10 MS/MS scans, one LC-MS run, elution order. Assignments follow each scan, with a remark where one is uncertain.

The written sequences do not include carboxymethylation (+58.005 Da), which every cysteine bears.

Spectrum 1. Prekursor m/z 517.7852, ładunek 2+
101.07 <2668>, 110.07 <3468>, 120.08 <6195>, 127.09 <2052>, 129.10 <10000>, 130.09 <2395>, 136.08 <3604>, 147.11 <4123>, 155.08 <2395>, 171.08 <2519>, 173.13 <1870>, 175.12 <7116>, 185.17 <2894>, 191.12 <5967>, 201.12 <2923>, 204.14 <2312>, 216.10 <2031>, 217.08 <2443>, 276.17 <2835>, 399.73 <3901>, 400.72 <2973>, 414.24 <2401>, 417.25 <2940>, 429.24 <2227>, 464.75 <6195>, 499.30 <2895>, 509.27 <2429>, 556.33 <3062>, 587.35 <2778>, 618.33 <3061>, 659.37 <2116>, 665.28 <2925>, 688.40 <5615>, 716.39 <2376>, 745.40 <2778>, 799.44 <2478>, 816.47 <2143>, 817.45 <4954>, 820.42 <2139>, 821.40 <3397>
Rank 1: AFQTAVAAGAK
How sure: 99%
Peak annotations: y1-H2O = 129.10, immonium F = 120.08, a2 = 191.12, y8 = 688.40, y1 = 147.11, y9-H2O^2+ = 399.73, b6 = 618.33, y5 = 417.25, y2-NH3 = 201.12, y6-NH3 = 499.30, y7 = 587.35, immonium Q = 101.07, y9-NH3 = 799.44, parent-NH3^2+ = 509.27, y1-NH3 = 130.09, y9 = 816.47

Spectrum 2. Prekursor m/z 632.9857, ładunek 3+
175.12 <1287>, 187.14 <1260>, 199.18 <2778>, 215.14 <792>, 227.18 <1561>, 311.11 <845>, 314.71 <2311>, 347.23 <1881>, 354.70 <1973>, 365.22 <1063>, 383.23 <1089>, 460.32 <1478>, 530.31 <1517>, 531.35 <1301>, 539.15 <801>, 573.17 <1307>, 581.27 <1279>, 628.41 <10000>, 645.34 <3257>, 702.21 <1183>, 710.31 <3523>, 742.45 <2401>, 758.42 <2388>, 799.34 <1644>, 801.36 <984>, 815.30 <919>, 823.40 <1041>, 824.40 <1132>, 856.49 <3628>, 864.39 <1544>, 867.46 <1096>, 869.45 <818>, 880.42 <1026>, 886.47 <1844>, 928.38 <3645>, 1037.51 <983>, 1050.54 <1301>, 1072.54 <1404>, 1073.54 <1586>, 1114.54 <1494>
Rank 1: ILYM[+15.9949]M[+15.9949]DEINNPALTVK
How sure: 99%
Peak annotations: y6 = 628.41, b7 = 928.38, y8 = 856.49, a2 = 199.18, y7 = 742.45, y6^2+ = 314.71, y3 = 347.23, b6 = 799.34, b2 = 227.18, b7-CH4SO = 864.39, y4 = 460.32, YM[+15.9949]M[+15.9949]D internal = 573.17, y5 = 531.35, LT-CO internal = 187.14, PALT internal = 383.23, YM[+15.9949] internal = 311.11, M[+15.9949]M[+15.9949]DE internal = 539.15, LT internal = 215.14
Apparently also in the isolation window: HADSVAELGEQIDNLQR (3+), giving y1 = 175.12, y4 = 530.31, b6 = 581.27, y5 = 645.34, b7 = 710.31, y6 = 758.42, b8 = 823.40, b9 = 880.42, y9 = 1072.54

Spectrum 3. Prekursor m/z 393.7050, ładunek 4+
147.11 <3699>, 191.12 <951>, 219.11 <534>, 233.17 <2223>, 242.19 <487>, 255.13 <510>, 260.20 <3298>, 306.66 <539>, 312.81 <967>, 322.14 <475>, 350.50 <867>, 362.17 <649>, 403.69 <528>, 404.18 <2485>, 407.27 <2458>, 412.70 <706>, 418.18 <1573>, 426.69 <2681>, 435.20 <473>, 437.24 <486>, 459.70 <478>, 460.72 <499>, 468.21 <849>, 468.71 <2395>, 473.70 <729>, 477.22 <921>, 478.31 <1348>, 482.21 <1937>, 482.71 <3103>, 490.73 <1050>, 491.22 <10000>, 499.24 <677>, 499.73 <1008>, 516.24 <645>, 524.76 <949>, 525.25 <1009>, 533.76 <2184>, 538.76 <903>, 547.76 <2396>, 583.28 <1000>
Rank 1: QLDSADDVHLAFLK
How sure: 90%
Peak annotations: b9^2+ = 491.22, y1 = 147.11, y2 = 260.20, b9-NH3^2+ = 482.71, y3 = 407.27, b10^2+ = 547.76, b9-H2O^2+ = 482.21, y4 = 478.31, b11^2+ = 583.28, AF-CO internal = 191.12, b10-H2O^2+ = 538.76, AF internal = 219.11, y2-H2O = 242.19

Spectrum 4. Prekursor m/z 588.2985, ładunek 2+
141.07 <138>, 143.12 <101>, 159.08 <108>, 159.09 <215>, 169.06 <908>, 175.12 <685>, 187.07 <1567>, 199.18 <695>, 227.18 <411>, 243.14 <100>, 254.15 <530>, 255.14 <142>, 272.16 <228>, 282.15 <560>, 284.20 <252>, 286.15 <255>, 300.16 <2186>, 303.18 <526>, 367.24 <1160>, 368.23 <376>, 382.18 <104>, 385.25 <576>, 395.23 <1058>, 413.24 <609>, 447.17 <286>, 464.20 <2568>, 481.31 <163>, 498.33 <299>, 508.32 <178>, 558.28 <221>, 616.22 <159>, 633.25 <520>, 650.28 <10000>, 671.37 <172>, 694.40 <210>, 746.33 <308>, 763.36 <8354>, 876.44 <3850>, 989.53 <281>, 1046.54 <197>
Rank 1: EGLLLWCQR
How sure: 99%
Peak annotations: y4 = 650.28, y5 = 763.36, y6 = 876.44, y3 = 464.20, b3 = 300.16, b2 = 187.07, b4-H2O = 395.23, b2-H2O = 169.06, LL-CO internal = 199.18, y1 = 175.12, b4 = 413.24, a4 = 385.25, b3-H2O = 282.15, y2 = 303.18, y4-NH3 = 633.25, LL internal = 227.18, y5-NH3 = 746.33, y3-NH3 = 447.17, y7 = 989.53, y2-NH3 = 286.15, GLL internal = 284.20, a3 = 272.16, immonium W = 159.09, b6-H2O = 694.40, y8 = 1046.54, b5-H2O = 508.32, a2 = 159.08, y5^2+ = 382.18

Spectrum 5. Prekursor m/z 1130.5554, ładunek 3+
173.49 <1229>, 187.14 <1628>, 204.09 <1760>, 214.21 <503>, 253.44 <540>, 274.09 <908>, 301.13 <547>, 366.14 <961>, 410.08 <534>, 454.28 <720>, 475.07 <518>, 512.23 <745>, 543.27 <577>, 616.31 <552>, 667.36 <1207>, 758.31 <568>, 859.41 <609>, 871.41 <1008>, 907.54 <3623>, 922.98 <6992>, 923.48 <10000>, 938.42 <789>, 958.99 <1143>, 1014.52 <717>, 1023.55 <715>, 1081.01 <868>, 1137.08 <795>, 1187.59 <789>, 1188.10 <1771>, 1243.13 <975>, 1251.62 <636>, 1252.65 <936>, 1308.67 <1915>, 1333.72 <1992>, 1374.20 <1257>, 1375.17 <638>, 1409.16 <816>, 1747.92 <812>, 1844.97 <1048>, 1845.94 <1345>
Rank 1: TLENWMLQTLDEAPPTSEPEAEPPRAPELK
How sure: 60%
Not ruled out: none of these [40%]
Peak annotations: y17^2+ isotope = 923.48, y17^2+ = 922.98, y8 = 907.54, y12 = 1333.72, y22^2+ isotope = 1188.10, a2 = 187.14, y12^2+ = 667.36, y17 = 1844.97, b7-NH3 = 871.41, y23-NH3^2+ = 1243.13, y16 = 1747.92, y21^2+ = 1137.08, y22^2+ = 1187.59, y8^2+ = 454.28, y19-NH3^2+ = 1014.52, y23^2+ = 1251.62, b6-NH3 = 758.31, NW internal = 301.13

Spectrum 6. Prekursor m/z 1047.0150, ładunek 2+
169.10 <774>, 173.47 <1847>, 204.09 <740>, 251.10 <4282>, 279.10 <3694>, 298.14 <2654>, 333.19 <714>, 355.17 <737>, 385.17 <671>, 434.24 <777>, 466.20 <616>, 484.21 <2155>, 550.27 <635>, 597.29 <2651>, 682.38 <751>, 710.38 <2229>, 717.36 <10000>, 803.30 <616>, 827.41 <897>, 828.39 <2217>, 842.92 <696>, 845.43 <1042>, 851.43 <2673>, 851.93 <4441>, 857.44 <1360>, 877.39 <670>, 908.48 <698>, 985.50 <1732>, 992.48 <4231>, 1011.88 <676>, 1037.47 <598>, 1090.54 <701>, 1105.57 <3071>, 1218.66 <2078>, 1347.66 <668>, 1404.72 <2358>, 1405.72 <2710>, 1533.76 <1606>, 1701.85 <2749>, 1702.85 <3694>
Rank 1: DYIPAEGELLFQPGETWK
How sure: 99%
Peak annotations: y6 = 717.36, y15^2+ isotope = 851.93, a2 = 251.10, y8 = 992.48, b2 = 279.10, y15 isotope = 1702.85, y9 = 1105.57, y15 = 1701.85, y12 isotope = 1405.72, y15^2+ = 851.43, PAE internal = 298.14, PAEGEL internal = 597.29, y12 = 1404.72, y7-NH3 = 828.39, PAEGE internal = 484.21, y10 = 1218.66, y13 = 1533.76, y7-H2O = 827.41, y3 = 434.24, PA internal = 169.10, y2 = 333.19, y15-NH3^2+ = 842.92, PGET internal = 385.17

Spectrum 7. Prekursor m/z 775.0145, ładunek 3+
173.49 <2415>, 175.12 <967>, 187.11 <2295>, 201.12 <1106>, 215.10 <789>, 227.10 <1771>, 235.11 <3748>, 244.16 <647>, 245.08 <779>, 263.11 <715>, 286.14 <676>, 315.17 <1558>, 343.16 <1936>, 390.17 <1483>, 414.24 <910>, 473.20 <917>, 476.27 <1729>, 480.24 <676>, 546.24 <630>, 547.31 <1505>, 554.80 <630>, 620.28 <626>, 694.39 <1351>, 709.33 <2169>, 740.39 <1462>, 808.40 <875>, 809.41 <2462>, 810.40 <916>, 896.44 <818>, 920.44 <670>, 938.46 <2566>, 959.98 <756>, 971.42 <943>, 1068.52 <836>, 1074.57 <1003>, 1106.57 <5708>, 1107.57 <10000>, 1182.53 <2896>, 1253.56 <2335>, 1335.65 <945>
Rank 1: DFPEYTFAVADEEDFATEVK
How sure: 90%
Peak annotations: a2 = 235.11, y10 = 1182.53, y8 = 938.46, y7 = 809.41, y11 = 1253.56, PEYTFA internal = 709.33, y4 = 476.27, y5 = 547.31, PEY internal = 390.17, y6 = 694.39, b8 = 971.42, b2 = 263.11, VAD internal = 286.14, y8-H2O = 920.44

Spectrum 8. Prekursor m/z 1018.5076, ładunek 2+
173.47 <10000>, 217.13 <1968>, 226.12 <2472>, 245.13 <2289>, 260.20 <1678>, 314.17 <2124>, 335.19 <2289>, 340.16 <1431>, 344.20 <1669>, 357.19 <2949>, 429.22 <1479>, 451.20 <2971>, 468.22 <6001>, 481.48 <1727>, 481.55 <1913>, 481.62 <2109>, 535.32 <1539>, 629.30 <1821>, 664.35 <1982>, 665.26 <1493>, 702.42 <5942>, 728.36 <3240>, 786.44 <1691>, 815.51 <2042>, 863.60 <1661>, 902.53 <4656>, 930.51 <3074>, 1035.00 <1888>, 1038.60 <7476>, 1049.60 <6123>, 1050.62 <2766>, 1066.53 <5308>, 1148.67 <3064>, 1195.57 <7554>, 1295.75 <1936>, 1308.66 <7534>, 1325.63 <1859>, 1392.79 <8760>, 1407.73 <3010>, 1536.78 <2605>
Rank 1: AELWEVLESSDLESITSK
How sure: 99%
Peak annotations: y11 = 1195.57, y12 = 1308.66, y10 = 1066.53, b6 = 728.36, y13 = 1407.73, y14 = 1536.78, y3 = 335.19, b3 = 314.17, y6 = 664.35, b5 = 629.30, y5 = 535.32, ELW internal = 429.22
Apparently also in the isolation window: LEDGTEFDSSLPQNQPFVFSLGTGQVIK (3+), giving y2 = 260.20, y7 = 702.42, y8 = 815.51, y10 = 1049.60, y11 = 1148.67, y12 = 1295.75, y13 = 1392.79

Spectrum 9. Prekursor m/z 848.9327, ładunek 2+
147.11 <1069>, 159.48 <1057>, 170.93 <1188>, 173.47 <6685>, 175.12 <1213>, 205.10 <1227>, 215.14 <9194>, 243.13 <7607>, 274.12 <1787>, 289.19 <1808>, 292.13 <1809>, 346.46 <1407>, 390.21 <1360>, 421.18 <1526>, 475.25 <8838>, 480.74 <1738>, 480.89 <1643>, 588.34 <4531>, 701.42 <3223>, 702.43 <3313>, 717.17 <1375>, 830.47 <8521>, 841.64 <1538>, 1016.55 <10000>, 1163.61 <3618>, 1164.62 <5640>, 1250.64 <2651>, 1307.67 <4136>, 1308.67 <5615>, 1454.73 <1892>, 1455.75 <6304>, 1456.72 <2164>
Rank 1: LEFGSFWELIGEAAK
How sure: 99%
Peak annotations: y9 = 1016.55, a2 = 215.14, y5 = 475.25, y8 = 830.47, b2 = 243.13, y12 isotope = 1308.67, y6 = 588.34, y12 = 1307.67, y10 = 1163.61, y7 = 701.42, y11 = 1250.64, y13 = 1454.73, FGS internal = 292.13, y3 = 289.19, FGS-H2O internal = 274.12, b3 = 390.21, FG internal = 205.10, y1 = 147.11

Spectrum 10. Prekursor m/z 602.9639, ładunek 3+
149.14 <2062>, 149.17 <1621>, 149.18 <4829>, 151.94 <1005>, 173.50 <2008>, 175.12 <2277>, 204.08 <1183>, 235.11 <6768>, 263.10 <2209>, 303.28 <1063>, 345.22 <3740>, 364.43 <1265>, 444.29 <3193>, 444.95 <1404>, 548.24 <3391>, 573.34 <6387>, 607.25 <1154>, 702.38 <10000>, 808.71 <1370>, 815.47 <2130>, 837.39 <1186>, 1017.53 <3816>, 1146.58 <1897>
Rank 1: DFVDALEDSLEEVAVR
How sure: 99%
Peak annotations: y6 = 702.38, a2 = 235.11, y5 = 573.34, y9 = 1017.53, y3 = 345.22, b5 = 548.24, y4 = 444.29, y1 = 175.12, b2 = 263.10, y7 = 815.47, y10 = 1146.58

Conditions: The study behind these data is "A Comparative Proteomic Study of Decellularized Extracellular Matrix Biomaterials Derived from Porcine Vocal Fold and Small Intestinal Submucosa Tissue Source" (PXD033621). The sample derives from Sus scrofa. Experimental condition: material: vocal fold; treatment: decellularized. Digestion protease: trypsin. Measurements were performed with Orbitrap Fusion as the instrument.